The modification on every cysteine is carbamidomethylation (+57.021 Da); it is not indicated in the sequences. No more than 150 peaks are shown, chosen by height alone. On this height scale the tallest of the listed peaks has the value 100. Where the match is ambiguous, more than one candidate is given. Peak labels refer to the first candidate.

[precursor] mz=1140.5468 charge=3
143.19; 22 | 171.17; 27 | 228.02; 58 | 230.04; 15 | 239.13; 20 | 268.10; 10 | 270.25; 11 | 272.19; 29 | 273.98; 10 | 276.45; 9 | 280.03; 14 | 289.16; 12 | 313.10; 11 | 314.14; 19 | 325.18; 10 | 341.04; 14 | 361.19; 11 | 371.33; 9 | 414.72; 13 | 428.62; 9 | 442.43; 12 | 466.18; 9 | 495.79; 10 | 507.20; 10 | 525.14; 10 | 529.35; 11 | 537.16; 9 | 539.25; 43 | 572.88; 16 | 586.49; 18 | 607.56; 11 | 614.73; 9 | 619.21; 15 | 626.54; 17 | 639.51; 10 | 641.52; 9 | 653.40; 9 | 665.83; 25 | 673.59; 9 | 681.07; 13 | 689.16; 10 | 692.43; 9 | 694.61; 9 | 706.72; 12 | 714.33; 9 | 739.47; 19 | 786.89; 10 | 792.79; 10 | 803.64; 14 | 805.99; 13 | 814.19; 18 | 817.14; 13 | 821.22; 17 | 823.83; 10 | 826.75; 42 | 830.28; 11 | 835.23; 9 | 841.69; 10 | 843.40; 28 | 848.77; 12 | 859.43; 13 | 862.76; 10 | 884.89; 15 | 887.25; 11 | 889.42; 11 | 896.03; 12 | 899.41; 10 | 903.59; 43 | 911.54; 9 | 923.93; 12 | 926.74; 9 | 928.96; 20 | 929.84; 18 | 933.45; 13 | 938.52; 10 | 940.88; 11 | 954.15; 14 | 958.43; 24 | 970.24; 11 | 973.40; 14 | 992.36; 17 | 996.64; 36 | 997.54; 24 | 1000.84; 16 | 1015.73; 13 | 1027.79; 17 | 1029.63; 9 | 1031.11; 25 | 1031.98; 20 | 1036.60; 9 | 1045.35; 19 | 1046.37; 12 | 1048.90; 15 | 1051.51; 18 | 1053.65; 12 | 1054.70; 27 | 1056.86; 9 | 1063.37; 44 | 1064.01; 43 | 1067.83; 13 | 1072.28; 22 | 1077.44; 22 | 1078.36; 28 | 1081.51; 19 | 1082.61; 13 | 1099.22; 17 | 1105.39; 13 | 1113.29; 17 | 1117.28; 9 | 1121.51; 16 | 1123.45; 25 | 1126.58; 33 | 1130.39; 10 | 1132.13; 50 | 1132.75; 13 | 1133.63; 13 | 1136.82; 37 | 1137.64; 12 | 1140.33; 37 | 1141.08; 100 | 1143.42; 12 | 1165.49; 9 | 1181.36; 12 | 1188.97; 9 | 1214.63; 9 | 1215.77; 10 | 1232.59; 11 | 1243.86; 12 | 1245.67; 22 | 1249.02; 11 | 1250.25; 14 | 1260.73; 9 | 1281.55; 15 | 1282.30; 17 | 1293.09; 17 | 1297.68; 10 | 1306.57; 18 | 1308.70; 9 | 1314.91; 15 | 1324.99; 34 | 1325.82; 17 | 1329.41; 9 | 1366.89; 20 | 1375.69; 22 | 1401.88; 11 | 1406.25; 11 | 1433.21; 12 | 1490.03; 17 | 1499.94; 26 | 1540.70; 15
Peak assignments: 289.16 is y2 +NR | 539.25 is y4 +HI | 739.47 is y6 +TV | 826.75 is y7 +S | 996.64 is y9 +GL | 1214.63 is y11 +AM[+15.9949] | 1499.94 is y14 +LGD | 843.40 is y16²⁺ +AD | 958.43 is y18²⁺ +TQ | 1063.37 is y20²⁺ +PI | 1136.82 is y21²⁺ +F | 1324.99 is y24²⁺ +SCE | 1490.03 is y27²⁺ +NDT | 171.17 is b2 +AV | 228.02 is b3 +G | 442.43 is b5 +LT | 859.43 is b9 | 903.59 is b17²⁺ | 1297.68 is b25²⁺ | 653.40 is b7-H2O | 143.19 is a2 | 997.54 is y9 iso1
Proposed peptide: AVGLTNDTSCEFPITQADLGDAM[+15.9949]GLSTVHINR 99%
Modified residues: oxidation on M23 | Chemical formula: C143H231N41O52S2 | Theoretical neutral mass: 3418.6133 Da | Explained intensity: 23% | Protein's organism: Methylorubrum extorquens | Residues whose order the peaks leave open: A1-V2, L4-T5, N6-T8, C10-E11, P13-I14, T15-Q16, L19-D21, A22-M23, G24-L25, T27-V28, H29-I30, N31-R32

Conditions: The sample originates from Methylorubrum extorquens PA1. Experimental condition: strain: PA1; material: bacterial cells; setting: in planta (Arabidopsis thaliana phyllosphere). The proteins underwent trypsin digestion. MS instrument: Orbitrap Fusion | fragmentation: HCD. MS2 resolution: low (0.5 m/z tolerance).